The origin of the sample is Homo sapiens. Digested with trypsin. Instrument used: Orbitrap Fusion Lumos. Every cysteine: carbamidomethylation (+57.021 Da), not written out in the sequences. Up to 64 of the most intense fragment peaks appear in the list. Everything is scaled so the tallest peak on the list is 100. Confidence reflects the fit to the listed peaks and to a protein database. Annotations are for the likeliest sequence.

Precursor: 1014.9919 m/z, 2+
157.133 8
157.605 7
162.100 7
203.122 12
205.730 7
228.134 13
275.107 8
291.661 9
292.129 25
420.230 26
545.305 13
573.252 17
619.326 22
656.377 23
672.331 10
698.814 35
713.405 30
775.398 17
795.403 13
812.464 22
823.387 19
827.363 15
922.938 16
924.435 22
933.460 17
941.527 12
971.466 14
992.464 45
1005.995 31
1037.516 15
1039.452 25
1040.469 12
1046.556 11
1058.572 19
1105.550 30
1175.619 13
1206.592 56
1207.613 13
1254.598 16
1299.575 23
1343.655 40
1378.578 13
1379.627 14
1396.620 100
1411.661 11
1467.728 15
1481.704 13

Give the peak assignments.
y3 +CLK = 420.23 | y5 +AQ = 619.33 | y7 +GV = 775.40 | y9 +GC = 992.46 | y10 +L = 1105.55 | y11 +T = 1206.59 | y12 +H = 1343.66 | y12++ = 672.33 | y17++ = 922.94 | b6 = 573.25 | b8 +IH = 823.39 | b9 +T = 924.44 | b10 +L = 1037.52 | b12 +GC = 1254.60 | b15 +GVA = 1481.70 | a2 = 157.13 | a8 = 795.40 | precursor-H2O++ = 1006.00 | GVA internal = 228.13

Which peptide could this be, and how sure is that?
{"ALSEGDIHTLGCGVAQCLK": "99%"}

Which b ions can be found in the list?
b6, b8, b9, b10, b12 and b15.

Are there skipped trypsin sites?
It has none.